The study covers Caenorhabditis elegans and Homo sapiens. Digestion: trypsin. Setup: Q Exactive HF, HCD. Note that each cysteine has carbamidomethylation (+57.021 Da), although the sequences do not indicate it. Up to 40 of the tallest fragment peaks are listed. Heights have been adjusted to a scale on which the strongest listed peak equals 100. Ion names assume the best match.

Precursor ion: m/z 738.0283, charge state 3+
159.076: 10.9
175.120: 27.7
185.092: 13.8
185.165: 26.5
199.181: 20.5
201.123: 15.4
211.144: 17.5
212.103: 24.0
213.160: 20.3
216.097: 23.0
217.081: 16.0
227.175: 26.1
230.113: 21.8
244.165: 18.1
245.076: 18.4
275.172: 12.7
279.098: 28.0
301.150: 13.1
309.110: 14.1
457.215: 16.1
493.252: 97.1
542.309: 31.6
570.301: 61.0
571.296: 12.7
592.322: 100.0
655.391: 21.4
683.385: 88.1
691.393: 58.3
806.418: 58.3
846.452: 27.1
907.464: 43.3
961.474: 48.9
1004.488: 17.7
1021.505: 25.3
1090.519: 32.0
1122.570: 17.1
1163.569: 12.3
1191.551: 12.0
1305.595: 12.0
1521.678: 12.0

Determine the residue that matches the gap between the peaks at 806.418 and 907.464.
It works out to 101.046, which fits threonine (T) (residue mass 101.048).

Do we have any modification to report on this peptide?
None.

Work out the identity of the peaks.
175.12 y1 | 199.18 II-CO internal | 216.10 TN internal | 217.08 TD internal | 227.18 II internal | 245.08 DE internal | 279.10 YD internal | 457.22 b4 | 493.25 y4 | 542.31 a5 | 570.30 b5 | 592.32 y5 | 655.39 a6 | 683.39 b6 | 691.39 y6 | 806.42 y7 | 846.45 b7 | 907.46 y8 | 961.47 b8 | 1004.49 y9-NH3 | 1021.51 y9 | 1090.52 b9 | 1122.57 y10 | 1163.57 a10 | 1191.55 b10 | 1305.60 b11 | 1521.68 b13

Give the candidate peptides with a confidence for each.
GRENIIYDETNTDVVGNFR, near certain, 99%

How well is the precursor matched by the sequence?
Calculated m/z 738.0258 implies an error of +3.4 ppm.

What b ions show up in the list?
b4, b5, b6, b7, b8, b9, b10, b11 and b13.